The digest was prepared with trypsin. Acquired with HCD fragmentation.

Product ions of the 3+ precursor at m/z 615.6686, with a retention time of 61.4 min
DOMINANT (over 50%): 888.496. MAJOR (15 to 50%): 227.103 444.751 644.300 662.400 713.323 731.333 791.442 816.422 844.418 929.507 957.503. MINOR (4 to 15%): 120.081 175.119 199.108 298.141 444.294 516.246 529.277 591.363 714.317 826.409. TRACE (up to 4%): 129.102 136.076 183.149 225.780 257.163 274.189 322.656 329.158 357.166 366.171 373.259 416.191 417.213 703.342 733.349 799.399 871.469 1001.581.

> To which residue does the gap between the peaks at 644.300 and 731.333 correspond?
The match is serine (S): gap 87.033, residue mass 87.032.

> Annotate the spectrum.
y1 at 175.12, y2 at 274.19, y3 at 373.26, y4 at 444.29, y5 at 591.36, y6 at 662.40, y7 at 791.44, y8 at 888.50, y8^2 at 444.75, y9 at 1001.58, b3 at 329.16, b4 at 416.19, b5 at 529.28, b6 at 644.30, b6^2 at 322.66, b7 at 731.33, b7^2 at 366.17, b8 at 844.42, b9 at 957.50, y2-NH3 at 257.16, y8-NH3 at 871.47, b7-H2O at 713.32, b7-H2O^2 at 357.17, b8-H2O at 826.41, a7 at 703.34, a8 at 816.42, a9 at 929.51, int(PE-CO) at 199.11, int(PE) at 227.10, int(PEA) at 298.14, int(PEAFA) at 516.25, F immonium at 120.08

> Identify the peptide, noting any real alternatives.
1. RGDSLDSLLPEAFAVVR (prob. 0.99)

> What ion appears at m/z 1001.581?
m/z 1001.581 is identified as y9, representing the last 9 residues (LPEAFAVVR), charge 1+.

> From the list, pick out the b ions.
b3, b4, b5, b6, b7, b8 and b9.